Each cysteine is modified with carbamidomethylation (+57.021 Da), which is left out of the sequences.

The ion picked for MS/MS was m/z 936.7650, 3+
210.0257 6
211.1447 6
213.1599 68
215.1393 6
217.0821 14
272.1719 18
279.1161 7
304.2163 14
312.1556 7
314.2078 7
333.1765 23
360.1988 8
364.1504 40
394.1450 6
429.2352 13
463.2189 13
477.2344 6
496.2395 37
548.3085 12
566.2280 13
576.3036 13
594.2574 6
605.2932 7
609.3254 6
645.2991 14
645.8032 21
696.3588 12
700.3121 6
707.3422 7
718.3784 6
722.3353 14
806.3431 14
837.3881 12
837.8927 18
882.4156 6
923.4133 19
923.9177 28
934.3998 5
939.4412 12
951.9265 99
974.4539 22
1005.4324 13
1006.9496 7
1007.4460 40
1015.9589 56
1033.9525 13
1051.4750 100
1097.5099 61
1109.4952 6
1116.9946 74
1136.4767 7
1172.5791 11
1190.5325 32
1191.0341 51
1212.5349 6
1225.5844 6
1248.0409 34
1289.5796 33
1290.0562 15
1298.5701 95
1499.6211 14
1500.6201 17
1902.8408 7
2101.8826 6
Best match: VITDFMAQGGDFTRGN(deam)GTGGESIYGEK, probability 0.98
Modifications: deamidation on N16
Elemental formula: C120H182N32O44S
Calculated mass: 2807.2708 Da
Intensity explained: 77%
Bonds covered: 17 of 26
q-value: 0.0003
Source protein: Peptidyl-prolyl cis-trans isomerase slr1251 (slr1251, P73789)
Labelled peaks: 333.1765 -> y3, 496.2395 -> y4, 609.3254 -> y5, 696.3588 -> y6, 882.4156 -> y8, 939.4412 -> y9, 1097.5099 -> y11, 1212.5349 -> y12, 837.3881 -> y16 2+, 923.4133 -> y18 2+, 1902.8408 -> y19, 951.9265 -> y19 2+, 1015.9589 -> y20 2+, 1051.4750 -> y21 2+, 1116.9946 -> y22 2+, 1190.5325 -> y23 2+, 1248.0409 -> y24 2+, 1298.5701 -> y25 2+, 213.1599 -> b2, 314.2078 -> b3, 429.2352 -> b4, 576.3036 -> b5, 707.3422 -> b6, 1006.9496 -> y20-H2O 2+, 1007.4460 -> y20-NH3 2+, 1290.0562 -> y25-NH3 2+, 548.3085 -> a5, 215.1393 -> internal IT, 217.0821 -> internal TD, 279.1161 -> internal FM, 364.1504 -> internal TDF, 394.1450 -> internal DFM, 463.2189 -> internal IYGE, 477.2344 -> internal ITDF, 837.8927 -> y16 2+ isotope, 923.9177 -> y18 2+ isotope, 1191.0341 -> y23 2+ isotope

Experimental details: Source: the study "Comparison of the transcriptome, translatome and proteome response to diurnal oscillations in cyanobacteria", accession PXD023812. The sample is from Synechocystis sp. PCC 6803 substr. GT-I. Sample conditions: strain: PCC 6803 substrain GT-I; material: cells; medium: BG-11; setting: turbidostat photobioreactor, artificial day-night light regime, 7% CO2. Digestion protease: trypsin. The spectra come from Q Exactive HF, and fragmentation was by HCD.